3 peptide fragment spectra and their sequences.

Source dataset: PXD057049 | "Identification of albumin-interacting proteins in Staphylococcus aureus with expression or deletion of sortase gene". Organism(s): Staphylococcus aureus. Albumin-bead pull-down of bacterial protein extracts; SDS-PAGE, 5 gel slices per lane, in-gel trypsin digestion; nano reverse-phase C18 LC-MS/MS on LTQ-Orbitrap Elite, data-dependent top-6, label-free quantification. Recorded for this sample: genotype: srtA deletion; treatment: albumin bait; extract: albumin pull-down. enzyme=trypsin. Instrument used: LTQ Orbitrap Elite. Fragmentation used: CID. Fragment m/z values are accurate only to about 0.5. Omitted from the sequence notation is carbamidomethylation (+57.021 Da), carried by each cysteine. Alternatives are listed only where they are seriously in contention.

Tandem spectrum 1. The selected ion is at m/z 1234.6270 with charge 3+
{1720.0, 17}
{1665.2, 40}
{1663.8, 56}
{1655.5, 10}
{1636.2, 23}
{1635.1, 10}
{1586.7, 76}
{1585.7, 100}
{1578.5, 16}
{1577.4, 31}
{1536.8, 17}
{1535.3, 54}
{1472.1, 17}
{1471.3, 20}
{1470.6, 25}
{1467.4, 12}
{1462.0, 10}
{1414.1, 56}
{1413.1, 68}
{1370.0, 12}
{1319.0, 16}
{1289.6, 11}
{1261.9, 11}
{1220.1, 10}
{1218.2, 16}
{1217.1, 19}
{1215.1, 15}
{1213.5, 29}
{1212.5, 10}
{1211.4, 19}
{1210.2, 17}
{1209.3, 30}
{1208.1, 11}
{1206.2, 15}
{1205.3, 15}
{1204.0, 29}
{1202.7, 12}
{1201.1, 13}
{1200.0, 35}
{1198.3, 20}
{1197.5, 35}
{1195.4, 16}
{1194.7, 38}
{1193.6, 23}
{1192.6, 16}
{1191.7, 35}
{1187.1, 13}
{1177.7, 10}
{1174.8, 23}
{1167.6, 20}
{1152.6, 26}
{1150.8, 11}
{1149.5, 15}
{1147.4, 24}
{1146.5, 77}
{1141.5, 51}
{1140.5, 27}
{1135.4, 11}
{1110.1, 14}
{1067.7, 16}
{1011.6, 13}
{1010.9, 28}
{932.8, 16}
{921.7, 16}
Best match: TFQGVTEDSTNEIFLRPETAQGIFVNYKNVQR
How sure: 0.90
Lower-ranked matches: -
Share of listed intensity explained: 29% | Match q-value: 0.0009 | Precursor neutral mass: 3700.859 Da | Order taken from the database: T1-Q3, T6-E7, S9-T10, F14-L15, P17-T19, A20-G22, F24-V25, N26-R32
Interpreted peaks:
{1720.0, 17} = none
{1665.2, 40} = none
{1663.8, 56} = y29 2+
{1655.5, 10} = none
{1636.2, 23} = none
{1635.1, 10} = y28 2+
{1586.7, 76} = none
{1585.7, 100} = y27 2+
{1578.5, 16} = none
{1577.4, 31} = none
{1536.8, 17} = y13
{1535.3, 54} = none
{1472.1, 17} = none
{1471.3, 20} = none
{1470.6, 25} = y25 2+
{1467.4, 12} = none
{1462.0, 10} = none
{1414.1, 56} = none
{1413.1, 68} = y24 2+
{1370.0, 12} = none
{1319.0, 16} = y22 2+
{1289.6, 11} = none
{1261.9, 11} = y21 2+
{1220.1, 10} = none
{1218.2, 16} = none
{1217.1, 19} = none
{1215.1, 15} = none
{1213.5, 29} = none
{1212.5, 10} = none
{1211.4, 19} = b22 2+
{1210.2, 17} = none
{1209.3, 30} = none
{1208.1, 11} = none
{1206.2, 15} = none
{1205.3, 15} = none
{1204.0, 29} = none
{1202.7, 12} = none
{1201.1, 13} = none
{1200.0, 35} = none
{1198.3, 20} = none
{1197.5, 35} = y20 2+
{1195.4, 16} = none
{1194.7, 38} = none
{1193.6, 23} = none
{1192.6, 16} = none
{1191.7, 35} = none
{1187.1, 13} = none
{1177.7, 10} = none
{1174.8, 23} = none
{1167.6, 20} = y9
{1152.6, 26} = none
{1150.8, 11} = none
{1149.5, 15} = none
{1147.4, 24} = none
{1146.5, 77} = none
{1141.5, 51} = none
{1140.5, 27} = y19 2+
{1135.4, 11} = none
{1110.1, 14} = none
{1067.7, 16} = none
{1011.6, 13} = none
{1010.9, 28} = y17 2+
{932.8, 16} = y16 2+
{921.7, 16} = y7

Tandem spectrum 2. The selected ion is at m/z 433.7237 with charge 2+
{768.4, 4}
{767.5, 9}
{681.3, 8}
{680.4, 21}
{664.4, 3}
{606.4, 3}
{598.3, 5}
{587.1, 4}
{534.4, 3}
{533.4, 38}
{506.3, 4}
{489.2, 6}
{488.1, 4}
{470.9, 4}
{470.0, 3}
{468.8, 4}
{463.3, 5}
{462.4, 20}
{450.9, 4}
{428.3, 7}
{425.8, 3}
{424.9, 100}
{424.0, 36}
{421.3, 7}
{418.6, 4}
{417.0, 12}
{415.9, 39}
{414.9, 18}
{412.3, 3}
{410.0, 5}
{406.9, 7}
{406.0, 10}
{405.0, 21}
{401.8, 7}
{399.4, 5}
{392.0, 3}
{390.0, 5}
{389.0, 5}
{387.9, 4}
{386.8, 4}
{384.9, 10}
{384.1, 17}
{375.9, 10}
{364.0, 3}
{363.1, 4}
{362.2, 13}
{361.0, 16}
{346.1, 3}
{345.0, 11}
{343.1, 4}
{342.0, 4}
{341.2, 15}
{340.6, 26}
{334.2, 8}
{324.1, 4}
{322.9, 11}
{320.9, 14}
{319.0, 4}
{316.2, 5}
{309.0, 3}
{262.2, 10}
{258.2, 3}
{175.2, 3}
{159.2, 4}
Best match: VSM[+15.9949]ATVSR
How sure: 0.99
Lower-ranked matches: -
Share of listed intensity explained: 44% | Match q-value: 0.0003 | Precursor neutral mass: 865.433 Da | Order taken from the database: none
Interpreted peaks:
{768.4, 4} = y7 isotope
{767.5, 9} = y7
{681.3, 8} = y6 isotope
{680.4, 21} = y6
{664.4, 3} = none
{606.4, 3} = none
{598.3, 5} = none
{587.1, 4} = none
{534.4, 3} = y5 isotope
{533.4, 38} = y5
{506.3, 4} = b5
{489.2, 6} = none
{488.1, 4} = none
{470.9, 4} = none
{470.0, 3} = none
{468.8, 4} = none
{463.3, 5} = y4 isotope
{462.4, 20} = y4
{450.9, 4} = none
{428.3, 7} = none
{425.8, 3} = none
{424.9, 100} = precursor-H2O 2+
{424.0, 36} = none
{421.3, 7} = none
{418.6, 4} = none
{417.0, 12} = none
{415.9, 39} = none
{414.9, 18} = none
{412.3, 3} = none
{410.0, 5} = none
{406.9, 7} = none
{406.0, 10} = none
{405.0, 21} = b4
{401.8, 7} = none
{399.4, 5} = none
{392.0, 3} = none
{390.0, 5} = none
{389.0, 5} = none
{387.9, 4} = none
{386.8, 4} = none
{384.9, 10} = none
{384.1, 17} = none
{375.9, 10} = none
{364.0, 3} = none
{363.1, 4} = none
{362.2, 13} = none
{361.0, 16} = none
{346.1, 3} = none
{345.0, 11} = none
{343.1, 4} = none
{342.0, 4} = none
{341.2, 15} = none
{340.6, 26} = y6 2+
{334.2, 8} = b3
{324.1, 4} = none
{322.9, 11} = none
{320.9, 14} = none
{319.0, 4} = none
{316.2, 5} = b3-H2O
{309.0, 3} = none
{262.2, 10} = y2
{258.2, 3} = none
{175.2, 3} = y1
{159.2, 4} = a2

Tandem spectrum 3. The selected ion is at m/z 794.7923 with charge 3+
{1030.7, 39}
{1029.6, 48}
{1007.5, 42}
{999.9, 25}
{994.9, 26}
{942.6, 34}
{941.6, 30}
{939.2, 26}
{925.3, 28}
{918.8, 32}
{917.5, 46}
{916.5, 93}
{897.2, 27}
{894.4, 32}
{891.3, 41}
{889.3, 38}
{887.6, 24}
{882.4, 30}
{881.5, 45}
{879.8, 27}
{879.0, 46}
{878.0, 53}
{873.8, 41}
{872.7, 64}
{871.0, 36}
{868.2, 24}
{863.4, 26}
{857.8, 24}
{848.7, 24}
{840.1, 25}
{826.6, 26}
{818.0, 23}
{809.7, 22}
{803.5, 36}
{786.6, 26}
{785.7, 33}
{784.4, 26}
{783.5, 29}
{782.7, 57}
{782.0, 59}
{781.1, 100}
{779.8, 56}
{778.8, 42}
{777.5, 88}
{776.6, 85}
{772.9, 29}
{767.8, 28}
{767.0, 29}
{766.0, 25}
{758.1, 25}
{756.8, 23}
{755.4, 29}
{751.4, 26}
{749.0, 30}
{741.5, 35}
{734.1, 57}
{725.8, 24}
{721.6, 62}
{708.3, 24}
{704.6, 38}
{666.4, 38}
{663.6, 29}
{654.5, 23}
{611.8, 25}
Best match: LSAVKDIVDGKNIILVDDSIVR
How sure: 0.90
Lower-ranked matches: -
Share of listed intensity explained: 22% | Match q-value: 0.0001 | Precursor neutral mass: 2381.355 Da | Order taken from the database: L1-K5, D6-V8, G10-I13, D17-R22
Interpreted peaks:
{1030.7, 39} = y9 isotope
{1029.6, 48} = y9
{1007.5, 42} = none
{999.9, 25} = none
{994.9, 26} = none
{942.6, 34} = y17 2+
{941.6, 30} = b9
{939.2, 26} = none
{925.3, 28} = none
{918.8, 32} = none
{917.5, 46} = y8 isotope
{916.5, 93} = y8
{897.2, 27} = none
{894.4, 32} = none
{891.3, 41} = none
{889.3, 38} = none
{887.6, 24} = none
{882.4, 30} = none
{881.5, 45} = none
{879.8, 27} = none
{879.0, 46} = none
{878.0, 53} = none
{873.8, 41} = none
{872.7, 64} = none
{871.0, 36} = none
{868.2, 24} = none
{863.4, 26} = none
{857.8, 24} = none
{848.7, 24} = none
{840.1, 25} = b16 2+
{826.6, 26} = b8
{818.0, 23} = none
{809.7, 22} = none
{803.5, 36} = y7
{786.6, 26} = none
{785.7, 33} = none
{784.4, 26} = none
{783.5, 29} = none
{782.7, 57} = none
{782.0, 59} = none
{781.1, 100} = none
{779.8, 56} = none
{778.8, 42} = none
{777.5, 88} = none
{776.6, 85} = none
{772.9, 29} = none
{767.8, 28} = none
{767.0, 29} = none
{766.0, 25} = none
{758.1, 25} = none
{756.8, 23} = none
{755.4, 29} = none
{751.4, 26} = none
{749.0, 30} = none
{741.5, 35} = none
{734.1, 57} = b14 2+
{725.8, 24} = none
{721.6, 62} = y13 2+
{708.3, 24} = none
{704.6, 38} = y6 or y19 3+
{666.4, 38} = none
{663.6, 29} = none
{654.5, 23} = none
{611.8, 25} = none